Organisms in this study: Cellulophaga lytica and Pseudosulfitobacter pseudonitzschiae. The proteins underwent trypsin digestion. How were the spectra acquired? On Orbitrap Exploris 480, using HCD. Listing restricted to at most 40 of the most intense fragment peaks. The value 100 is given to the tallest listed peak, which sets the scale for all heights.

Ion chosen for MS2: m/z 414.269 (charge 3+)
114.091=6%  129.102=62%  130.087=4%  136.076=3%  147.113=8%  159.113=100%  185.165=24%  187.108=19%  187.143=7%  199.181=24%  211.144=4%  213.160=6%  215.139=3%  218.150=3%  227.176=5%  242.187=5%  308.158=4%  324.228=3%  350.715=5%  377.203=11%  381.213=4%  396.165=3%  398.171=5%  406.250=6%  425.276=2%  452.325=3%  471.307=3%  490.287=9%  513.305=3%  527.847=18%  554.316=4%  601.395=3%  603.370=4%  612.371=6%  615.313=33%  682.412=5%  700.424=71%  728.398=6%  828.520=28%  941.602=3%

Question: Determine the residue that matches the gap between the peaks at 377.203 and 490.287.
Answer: For a gap of 113.084, the match is leucine or isoleucine (L/I), with residue mass 113.084.

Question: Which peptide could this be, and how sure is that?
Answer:
1) SVLIKPIITEK (confidence 99%)

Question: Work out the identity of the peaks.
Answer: 147.113 y1, 377.203 y3, 490.287 y4, 603.370 y5, 700.424 y6, 350.715 y6++, 828.520 y7, 941.602 y8, 471.307 y8++, 527.847 y9++, 187.108 b2, 129.102 y1-H2O, 130.087 y1-NH3, 682.412 y6-H2O, 406.250 y7-NH3++, 159.113 a2, 185.165 int. VL-CO, 187.143 int. IT-CO, 199.181 int. LI-CO, 211.144 int. PI, 213.160 int. VL, 215.139 int. IT, 227.176 int. LI, 242.187 int. IK, 324.228 int. PII, 425.276 int. PIIT, 452.325 int. LIKP, 554.316 int. PIITE

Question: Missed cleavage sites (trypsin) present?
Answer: The peptide contains none.

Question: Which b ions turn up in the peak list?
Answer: b2.

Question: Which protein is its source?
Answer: Large ribosomal subunit protein uL23 (rplW, F0REZ4, Cellulophaga lytica), residues 2 to 12.